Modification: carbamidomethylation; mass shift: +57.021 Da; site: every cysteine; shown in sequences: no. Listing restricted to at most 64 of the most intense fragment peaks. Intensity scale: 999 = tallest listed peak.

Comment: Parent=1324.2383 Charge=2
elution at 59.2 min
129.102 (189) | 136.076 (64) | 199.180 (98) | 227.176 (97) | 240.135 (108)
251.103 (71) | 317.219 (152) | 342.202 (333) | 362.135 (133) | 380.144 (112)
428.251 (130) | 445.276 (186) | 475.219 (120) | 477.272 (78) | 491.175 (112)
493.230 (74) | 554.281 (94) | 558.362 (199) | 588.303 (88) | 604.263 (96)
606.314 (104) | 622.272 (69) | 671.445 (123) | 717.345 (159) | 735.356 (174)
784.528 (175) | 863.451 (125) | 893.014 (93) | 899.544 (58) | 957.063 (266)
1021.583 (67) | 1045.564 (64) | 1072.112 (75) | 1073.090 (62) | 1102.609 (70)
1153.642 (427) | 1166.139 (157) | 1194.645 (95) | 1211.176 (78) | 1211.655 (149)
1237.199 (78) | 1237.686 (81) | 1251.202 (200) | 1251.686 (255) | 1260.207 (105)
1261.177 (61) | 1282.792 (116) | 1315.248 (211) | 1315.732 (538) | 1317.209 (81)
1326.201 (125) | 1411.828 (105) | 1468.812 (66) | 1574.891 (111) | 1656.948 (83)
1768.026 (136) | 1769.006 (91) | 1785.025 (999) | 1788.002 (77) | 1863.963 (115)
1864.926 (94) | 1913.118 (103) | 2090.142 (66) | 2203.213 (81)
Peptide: LLDYTEKPLYENLRDILLQGLK
Probability: 0.99
Modified residues: none; Chemical formula: C122H199N29O36; Monoisotopic mass: 2646.4633 Da; Explained intensity: 73%; Bonds covered: 16 of 21; Protein: Serine/threonine-protein kinase VRK1 (VRK1, Q99986); Protein positions: 308-329; Measured neutral mass: 2646.462 Da; Residues whose order the peaks leave open: P8-L9, N12-D15
Fragment ions:
129.102 y1-18
136.076 immonium Y
199.180 a2
227.176 b2
317.219 y3
342.202 b3
362.135 int DYT-18
380.144 int DYT
428.251 y4-17
445.276 y4
493.230 int LDYT
558.362 y5
588.303 b5-18
606.314 b5
671.445 y6
717.345 b6-18
735.356 b6
784.528 y7
863.451 b7
893.014 y15^2
957.063 y16^2
1021.583 y17^2
1045.564 b17^2
1072.112 y18^2
1153.642 y19^2
1166.139 b19^2
1194.645 b20^2
1251.202 b21^2
1282.792 y11
1315.248 p-18^2
1315.732 p-17^2
1411.828 y12
1574.891 y13
1785.025 y15
1863.963 b15
1913.118 y16
2090.142 b17
2203.213 b18

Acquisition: The sample was obtained from Homo sapiens. Protein digestion was performed with trypsin. Precursor fragmentation: HCD.